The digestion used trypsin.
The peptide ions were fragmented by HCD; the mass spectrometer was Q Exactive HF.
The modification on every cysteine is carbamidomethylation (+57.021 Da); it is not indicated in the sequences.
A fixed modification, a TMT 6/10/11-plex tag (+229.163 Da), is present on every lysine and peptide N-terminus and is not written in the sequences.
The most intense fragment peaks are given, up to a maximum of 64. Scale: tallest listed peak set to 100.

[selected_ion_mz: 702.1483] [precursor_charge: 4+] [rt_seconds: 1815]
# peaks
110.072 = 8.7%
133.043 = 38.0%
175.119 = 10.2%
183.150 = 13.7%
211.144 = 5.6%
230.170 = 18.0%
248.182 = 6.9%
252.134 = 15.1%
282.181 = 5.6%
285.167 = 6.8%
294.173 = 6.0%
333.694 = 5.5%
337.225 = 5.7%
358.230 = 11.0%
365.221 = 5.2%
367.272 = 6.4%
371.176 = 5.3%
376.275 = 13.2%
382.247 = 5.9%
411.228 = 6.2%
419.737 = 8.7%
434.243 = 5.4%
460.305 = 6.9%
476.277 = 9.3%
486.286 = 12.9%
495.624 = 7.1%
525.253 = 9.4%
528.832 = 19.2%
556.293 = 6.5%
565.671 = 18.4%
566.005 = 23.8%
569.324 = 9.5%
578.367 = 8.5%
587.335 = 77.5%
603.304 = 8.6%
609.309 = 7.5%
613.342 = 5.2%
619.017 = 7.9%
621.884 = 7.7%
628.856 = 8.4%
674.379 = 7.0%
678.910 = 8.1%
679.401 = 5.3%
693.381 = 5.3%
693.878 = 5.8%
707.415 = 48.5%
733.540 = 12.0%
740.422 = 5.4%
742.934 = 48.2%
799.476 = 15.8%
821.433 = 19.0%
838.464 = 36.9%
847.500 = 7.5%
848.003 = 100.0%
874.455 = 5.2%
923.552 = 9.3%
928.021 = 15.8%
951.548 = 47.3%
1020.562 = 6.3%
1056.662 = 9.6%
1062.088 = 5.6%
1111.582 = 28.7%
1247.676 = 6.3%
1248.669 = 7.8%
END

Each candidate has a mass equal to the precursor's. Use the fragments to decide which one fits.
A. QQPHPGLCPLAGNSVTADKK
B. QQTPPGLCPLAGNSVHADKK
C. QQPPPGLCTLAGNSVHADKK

The answer is B. Matches among the b and y ions: 6 for A, 24 for B and 15 for C.

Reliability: 99%
Explained peaks:
110.072 → imm. H
133.043 → imm. C(cam)
183.150 → internal-PL-CO
211.144 → internal-PL
230.170 → intact tag
252.134 → internal-PPG
282.181 → internal-PLA
358.230 → b1
365.221 → internal-PPGL
367.272 → y2^2+
371.176 → internal-LCP
376.275 → y1
460.305 → y4^2+
486.286 → b2
495.624 → y10^3+
525.253 → internal-PPGLC
528.832 → y5^2+
565.671 → y12^3+
566.005 → y12^3+ isotope
569.324 → b3-H2O
578.367 → y6^2+
587.335 → b3
619.017 → y13^3+
621.884 → y7^2+
678.910 → y8^2+
707.415 → y9^2+
733.540 → y2
740.422 → y17^3+
742.934 → y10^2+
799.476 → y11^2+
821.433 → b6-NH3
838.464 → b6
848.003 → y12^2+
923.552 → a7
928.021 → y13^2+
951.548 → b7
1056.662 → y5
1111.582 → b8